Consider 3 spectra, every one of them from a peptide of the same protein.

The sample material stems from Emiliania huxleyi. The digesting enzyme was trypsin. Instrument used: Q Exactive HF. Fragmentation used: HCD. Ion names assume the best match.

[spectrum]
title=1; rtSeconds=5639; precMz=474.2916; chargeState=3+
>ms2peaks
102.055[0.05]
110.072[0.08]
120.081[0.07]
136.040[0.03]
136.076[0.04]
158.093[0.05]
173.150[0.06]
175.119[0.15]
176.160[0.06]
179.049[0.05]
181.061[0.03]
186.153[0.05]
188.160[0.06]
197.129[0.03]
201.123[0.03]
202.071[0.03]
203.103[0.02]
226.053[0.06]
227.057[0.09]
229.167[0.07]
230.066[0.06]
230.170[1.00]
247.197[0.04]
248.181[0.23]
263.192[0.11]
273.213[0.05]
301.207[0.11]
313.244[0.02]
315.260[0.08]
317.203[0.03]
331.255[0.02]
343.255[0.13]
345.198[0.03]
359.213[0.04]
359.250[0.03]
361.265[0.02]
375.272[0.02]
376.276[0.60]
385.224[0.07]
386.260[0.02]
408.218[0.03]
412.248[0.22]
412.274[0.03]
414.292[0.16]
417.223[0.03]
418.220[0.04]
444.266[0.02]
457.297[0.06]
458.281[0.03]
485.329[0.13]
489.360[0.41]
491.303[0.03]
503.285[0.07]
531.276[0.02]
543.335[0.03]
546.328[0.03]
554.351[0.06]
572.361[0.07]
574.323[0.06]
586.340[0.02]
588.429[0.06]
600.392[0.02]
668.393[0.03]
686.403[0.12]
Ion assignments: 230.170 whole tag | 376.276 y(1) | 489.360 y(2) | 414.292 b(2) | 485.329 b(3) | 686.403 b(5) | 301.207 b(1) | 572.361 b(4) | 554.351 b(4)-H2O | 588.429 y(3) | 273.213 a(1) | 668.393 b(5)-H2O | 359.250 y(1)-NH3
Rank 1: [TMT6plex]-ALASNM[Oxidation]VLK[TMT6plex]
Chance of being right: 99%

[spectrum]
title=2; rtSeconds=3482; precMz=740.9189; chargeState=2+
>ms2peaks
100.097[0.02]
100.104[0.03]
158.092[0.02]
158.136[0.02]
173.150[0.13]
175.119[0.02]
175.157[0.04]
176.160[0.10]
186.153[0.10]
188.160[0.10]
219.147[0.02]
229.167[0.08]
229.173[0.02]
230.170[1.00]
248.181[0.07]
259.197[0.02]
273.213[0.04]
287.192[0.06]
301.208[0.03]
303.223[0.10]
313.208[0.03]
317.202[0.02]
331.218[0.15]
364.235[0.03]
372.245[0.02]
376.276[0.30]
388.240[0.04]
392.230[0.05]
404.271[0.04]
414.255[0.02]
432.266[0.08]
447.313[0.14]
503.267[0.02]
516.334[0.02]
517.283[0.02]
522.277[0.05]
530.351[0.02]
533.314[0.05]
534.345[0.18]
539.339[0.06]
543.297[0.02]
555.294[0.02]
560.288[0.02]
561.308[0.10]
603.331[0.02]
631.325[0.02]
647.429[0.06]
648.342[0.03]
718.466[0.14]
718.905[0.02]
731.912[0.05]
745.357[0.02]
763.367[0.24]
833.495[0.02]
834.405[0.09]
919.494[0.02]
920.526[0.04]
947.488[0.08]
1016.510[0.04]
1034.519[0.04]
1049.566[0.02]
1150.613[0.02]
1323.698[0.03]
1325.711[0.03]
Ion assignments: 230.170 whole tag | 376.276 y(1) | 763.367 b(5) | 534.345 y(3) | 331.218 b(1) | 718.466 y(5) | 447.313 y(2) | 561.308 b(3) | 303.223 a(1) | 834.405 b(6) | 432.266 b(2) | 947.488 b(7) | 647.429 y(4) | 533.314 a(3) | 731.912 p-H2O²⁺ | 1016.510 b(8)-H2O | 920.526 y(7) | 404.271 a(2) | 1034.519 b(8) | 648.342 b(4) | 745.357 b(5)-H2O | 1150.613 y(9) | 833.495 y(6) | 543.297 b(3)-H2O | 919.494 a(7) | 414.255 b(2)-H2O | 516.334 y(3)-H2O | 1049.566 y(8)
Rank 1: [TMT6plex]-TTESDALSAK[TMT6plex]
Chance of being right: 99%

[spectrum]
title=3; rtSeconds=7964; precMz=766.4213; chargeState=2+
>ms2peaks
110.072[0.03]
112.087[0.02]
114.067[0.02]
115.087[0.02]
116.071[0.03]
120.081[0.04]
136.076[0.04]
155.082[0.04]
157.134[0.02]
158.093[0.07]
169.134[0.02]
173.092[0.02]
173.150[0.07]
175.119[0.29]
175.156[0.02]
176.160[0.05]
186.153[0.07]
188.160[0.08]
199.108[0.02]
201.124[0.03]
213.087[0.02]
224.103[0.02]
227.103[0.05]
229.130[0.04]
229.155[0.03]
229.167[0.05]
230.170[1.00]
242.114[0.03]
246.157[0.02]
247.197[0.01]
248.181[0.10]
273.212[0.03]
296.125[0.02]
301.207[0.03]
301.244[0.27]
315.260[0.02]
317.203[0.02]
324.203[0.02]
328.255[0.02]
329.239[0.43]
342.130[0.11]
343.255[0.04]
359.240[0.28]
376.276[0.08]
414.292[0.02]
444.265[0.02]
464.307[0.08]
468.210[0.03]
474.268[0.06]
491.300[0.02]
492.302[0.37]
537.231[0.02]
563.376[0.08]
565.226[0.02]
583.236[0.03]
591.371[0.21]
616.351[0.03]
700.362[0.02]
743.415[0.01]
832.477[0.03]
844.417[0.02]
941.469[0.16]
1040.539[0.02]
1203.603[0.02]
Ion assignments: 230.170 whole tag | 329.239 b(1) | 492.302 b(2) | 175.119 y(1) | 359.240 y(3) | 301.244 a(1) | 591.371 b(3) | 941.469 y(9) | 342.130 internal PED | 464.307 a(2) | 563.376 a(3) | 158.093 y(1)-NH3 | 474.268 y(4) | 227.103 internal PE | 136.076 immonium Y | 155.082 internal PG | 229.130 y(2)-NH3 | 583.236 internal PGSPED | 468.210 internal PGSPE | 832.477 b(6) | 242.114 internal PGS | 1203.603 y(11) | 199.108 internal PE-CO | 700.362 y(6) | 246.157 y(2) | 1040.539 y(10) | 112.087 immonium R-NH3 | 844.417 y(8) | 224.103 internal PGS-H2O
Rank 1: [TMT6plex]-VYVPGSPEDLAR
Chance of being right: 99%

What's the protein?
Uncharacterized protein (EHUX00137_LOCUS28371, A0A7S3SX66).

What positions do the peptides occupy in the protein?
VYVPGSPEDLAR (41-52), TTESDALSAK (59-68), ALASNMVLK (116-124).

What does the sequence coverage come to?
31 of 181 residues covered (17%).